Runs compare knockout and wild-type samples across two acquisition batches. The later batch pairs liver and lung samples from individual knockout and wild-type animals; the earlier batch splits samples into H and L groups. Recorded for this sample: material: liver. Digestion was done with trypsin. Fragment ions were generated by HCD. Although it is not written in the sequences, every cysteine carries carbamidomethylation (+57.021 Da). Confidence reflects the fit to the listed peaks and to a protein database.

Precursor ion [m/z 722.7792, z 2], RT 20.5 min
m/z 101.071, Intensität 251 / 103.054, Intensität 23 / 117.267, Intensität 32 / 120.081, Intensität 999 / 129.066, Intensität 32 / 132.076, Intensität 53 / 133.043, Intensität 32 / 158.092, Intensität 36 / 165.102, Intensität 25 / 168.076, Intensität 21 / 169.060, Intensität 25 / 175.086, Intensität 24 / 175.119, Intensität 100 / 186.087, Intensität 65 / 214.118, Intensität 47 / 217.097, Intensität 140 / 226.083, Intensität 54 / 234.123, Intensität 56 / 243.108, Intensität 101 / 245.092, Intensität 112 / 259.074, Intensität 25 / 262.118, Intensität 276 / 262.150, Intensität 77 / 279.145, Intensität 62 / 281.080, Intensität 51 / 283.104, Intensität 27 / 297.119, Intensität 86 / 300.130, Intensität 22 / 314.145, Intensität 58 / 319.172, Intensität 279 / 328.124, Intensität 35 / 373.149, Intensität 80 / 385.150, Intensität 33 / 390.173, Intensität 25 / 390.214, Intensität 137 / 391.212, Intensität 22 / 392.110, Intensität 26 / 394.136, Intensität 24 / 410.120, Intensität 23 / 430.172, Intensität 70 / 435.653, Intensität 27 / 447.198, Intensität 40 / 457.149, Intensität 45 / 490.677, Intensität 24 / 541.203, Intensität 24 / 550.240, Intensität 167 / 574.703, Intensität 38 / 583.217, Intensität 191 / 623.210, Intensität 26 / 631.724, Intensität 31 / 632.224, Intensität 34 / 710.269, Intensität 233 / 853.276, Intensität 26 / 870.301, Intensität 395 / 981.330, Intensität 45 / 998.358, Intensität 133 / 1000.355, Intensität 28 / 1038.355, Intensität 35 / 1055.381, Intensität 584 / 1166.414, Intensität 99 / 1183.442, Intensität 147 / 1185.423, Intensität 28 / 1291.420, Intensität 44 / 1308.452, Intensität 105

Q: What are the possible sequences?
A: {"FNQGQCCCAGSR": "99%"}

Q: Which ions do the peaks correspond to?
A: 120.081 immonium F, 1055.381 y9, 870.301 y7, 319.172 y3, 262.118 b2, 101.071 immonium Q, 710.269 y6, 583.217 y10-H2O++, 550.240 y5, 1183.442 y10, 998.358 y8, 245.092 b2-NH3, 243.108 internal NQ, 175.119 y1, 1166.414 y10-NH3, 373.149 b3-NH3, 262.150 y2, 430.172 b4-NH3, 186.087 internal QG, 314.145 internal QGQ, 234.123 a2, 981.330 y8-NH3, 447.198 b4, 158.092 y1-NH3, 1038.355 y9-NH3, 129.066 internal AG, 133.043 immonium C(cam), 435.653 y7++, 853.276 y7-NH3, 390.173 b3, 490.677 y8-H2O++, 300.130 internal NQG